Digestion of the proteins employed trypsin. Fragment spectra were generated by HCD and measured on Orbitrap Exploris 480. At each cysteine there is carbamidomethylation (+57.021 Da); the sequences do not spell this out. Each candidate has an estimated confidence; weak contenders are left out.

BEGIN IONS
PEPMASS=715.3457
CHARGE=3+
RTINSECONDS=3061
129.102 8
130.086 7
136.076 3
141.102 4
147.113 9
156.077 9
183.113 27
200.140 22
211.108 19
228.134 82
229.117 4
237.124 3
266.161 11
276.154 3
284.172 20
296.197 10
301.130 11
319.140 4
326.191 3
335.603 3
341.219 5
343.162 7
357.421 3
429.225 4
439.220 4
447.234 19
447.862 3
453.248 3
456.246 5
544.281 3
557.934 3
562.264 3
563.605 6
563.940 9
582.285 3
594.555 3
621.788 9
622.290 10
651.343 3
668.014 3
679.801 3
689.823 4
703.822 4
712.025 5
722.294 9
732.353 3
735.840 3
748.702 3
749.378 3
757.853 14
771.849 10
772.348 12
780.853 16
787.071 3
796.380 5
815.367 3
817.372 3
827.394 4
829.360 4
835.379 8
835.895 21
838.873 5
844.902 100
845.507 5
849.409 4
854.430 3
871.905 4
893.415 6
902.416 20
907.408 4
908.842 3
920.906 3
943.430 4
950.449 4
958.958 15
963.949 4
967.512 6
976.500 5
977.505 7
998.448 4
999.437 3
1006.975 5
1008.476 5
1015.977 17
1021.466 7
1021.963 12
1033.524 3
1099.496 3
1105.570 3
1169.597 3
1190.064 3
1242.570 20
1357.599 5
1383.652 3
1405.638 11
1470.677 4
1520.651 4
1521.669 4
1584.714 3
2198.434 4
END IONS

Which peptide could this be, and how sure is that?
LNIDPQARHTYICDYHK
Probability: 0.90
Could also be: none

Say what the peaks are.
147.113 [y_1], 284.172 [y_2], 447.234 [y_3], 562.264 [y_4], 722.294 [y_5], 835.379 [y_6], 998.448 [y_7], 1099.496 [y_8], 732.353 [y_11++], 796.380 [y_12++], 844.902 [y_13++], 902.416 [y_14++], 958.958 [y_15++], 1015.977 [y_16++], 228.134 [b_2], 341.219 [b_3], 456.246 [b_4], 849.409 [b_14++], 129.102 [y_1-H2O], 130.086 [y_1-NH3], 266.161 [y_2-H2O], 429.225 [y_3-H2O], 817.372 [y_6-H2O], 835.895 [y_13-H2O++], 893.415 [y_14-H2O++], 950.449 [y_15-NH3++], 1006.975 [y_16-H2O++], 211.108 [b_2-NH3], 439.220 [b_4-NH3], 200.140 [a_2], 229.117 [internal ID], 301.130 [internal YH], 343.162 [internal NID], 136.076 [imm(Y)]

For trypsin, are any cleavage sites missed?
Yes, 1: after R8.

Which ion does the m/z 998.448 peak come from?
It is y_7 at m/z 998.448: the last 7 residues (YICDYHK), charge 1+.

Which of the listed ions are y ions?
y1, y2, y3, y4, y5, y6, y7, y8, y11, y12, y13, y14, y15 and y16.